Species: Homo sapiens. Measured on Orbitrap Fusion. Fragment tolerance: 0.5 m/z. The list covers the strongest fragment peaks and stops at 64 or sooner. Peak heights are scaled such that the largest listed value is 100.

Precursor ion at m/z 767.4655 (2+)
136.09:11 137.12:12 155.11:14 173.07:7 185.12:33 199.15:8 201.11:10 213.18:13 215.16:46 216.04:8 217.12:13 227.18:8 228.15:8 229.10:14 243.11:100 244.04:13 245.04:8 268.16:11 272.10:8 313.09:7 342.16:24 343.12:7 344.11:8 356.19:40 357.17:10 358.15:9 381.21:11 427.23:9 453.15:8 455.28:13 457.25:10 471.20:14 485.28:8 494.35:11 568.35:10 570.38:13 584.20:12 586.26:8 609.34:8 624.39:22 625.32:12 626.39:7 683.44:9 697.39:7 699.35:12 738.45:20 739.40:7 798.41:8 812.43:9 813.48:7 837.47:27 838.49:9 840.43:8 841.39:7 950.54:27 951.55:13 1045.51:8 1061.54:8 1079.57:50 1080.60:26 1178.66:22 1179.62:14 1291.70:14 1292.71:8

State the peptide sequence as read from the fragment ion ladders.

Neutral mass 1532.916 Da (precursor m/z 767.4655, 2+).

Beginning at water plus a proton (19.018), read the y ions from the C-terminus:
y(n) 155.11: +136.09 = unidentified residues
y(n) 268.16: +113.05 = L/I
y(n) 381.21: +113.05 = L/I
y(n) 494.35: +113.14 = L/I
y(n) 609.34: +114.99 = D
y(n) 738.45: +129.11 = E
y(n) 837.47: +99.02 = V
y(n) 950.54: +113.07 = L/I
y(n) 1079.57: +129.03 = E
y(n) 1178.66: +99.09 = V
y(n) 1291.70: +113.04 = L/I
Mass difference, last y ion to MH+: 242.22 = possibly E + L/I, or K/Q + N (order not shown)

We read the b series from the N-terminus, starting from a proton (1.007):
b2 243.11: +242.10 = possibly E + L/I, or K/Q + N (order not shown)
b3 356.19: +113.08 = L/I
b4 455.28: +99.09 = V
b5 584.20: +128.92 = E
b6 697.39: +113.19 = L/I

Partial sequence: {242.10}LVELVEDLLL{136.09}. L stands for leucine or isoleucine, which have the same mass.

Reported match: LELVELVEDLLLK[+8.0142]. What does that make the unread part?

242.10 Da is LE, whose residues add up to 242.127.
136.09 Da is K[+8.0142], whose residues add up to 136.109.
Whole peptide: calculated 1532.916 Da, measured 1532.916.

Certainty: 99%
Labelled peaks:
mz,ion
137.12,y1-H2O
155.11,y1
215.16,a2
243.11,b2
268.16,y2
356.19,b3
357.17,b3 iso1
381.21,y3
427.23,a4
455.28,b4
494.35,y4
584.20,b5
609.34,y5
697.39,b6
738.45,y6
739.40,y6 iso1
837.47,y7
838.49,y7 iso1
950.54,y8
951.55,y8 iso1
1079.57,y9
1080.60,y9 iso1
1178.66,y10
1179.62,y10 iso1
1291.70,y11
1292.71,y11 iso1